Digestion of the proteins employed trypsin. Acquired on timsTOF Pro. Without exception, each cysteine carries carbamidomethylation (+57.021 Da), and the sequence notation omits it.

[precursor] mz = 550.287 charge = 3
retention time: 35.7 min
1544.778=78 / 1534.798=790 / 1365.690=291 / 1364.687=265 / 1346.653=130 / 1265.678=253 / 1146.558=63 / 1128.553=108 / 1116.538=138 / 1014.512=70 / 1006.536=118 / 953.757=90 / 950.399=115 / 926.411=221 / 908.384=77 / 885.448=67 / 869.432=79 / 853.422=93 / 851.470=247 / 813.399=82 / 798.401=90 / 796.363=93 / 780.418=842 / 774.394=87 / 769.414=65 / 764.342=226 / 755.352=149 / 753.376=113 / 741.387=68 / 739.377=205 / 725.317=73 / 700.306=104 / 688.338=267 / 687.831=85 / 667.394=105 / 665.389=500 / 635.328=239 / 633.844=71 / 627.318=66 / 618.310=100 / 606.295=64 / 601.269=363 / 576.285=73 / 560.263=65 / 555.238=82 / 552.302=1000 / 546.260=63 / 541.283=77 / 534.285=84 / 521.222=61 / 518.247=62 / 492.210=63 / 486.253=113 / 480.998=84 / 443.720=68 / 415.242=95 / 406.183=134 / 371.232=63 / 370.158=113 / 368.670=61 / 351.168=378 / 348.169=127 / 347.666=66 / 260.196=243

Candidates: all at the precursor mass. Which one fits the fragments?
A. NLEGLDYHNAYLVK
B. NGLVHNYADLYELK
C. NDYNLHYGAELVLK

B

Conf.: 99%
Peak identities: 260.20 is y2; 371.23 is y3-H2O; 521.22 is DLYE internal; 534.29 is y4-H2O; 552.30 is y4; 618.31 is b6-NH3; 635.33 is b6; 665.39 is y5; 739.38 is y12++; 780.42 is y6; 798.40 is b7; 869.43 is b8; 1014.51 is y8; 1128.55 is y9; 1346.65 is y11-H2O; 1364.69 is y11; 1365.69 is y11 iso1; 1534.80 is y13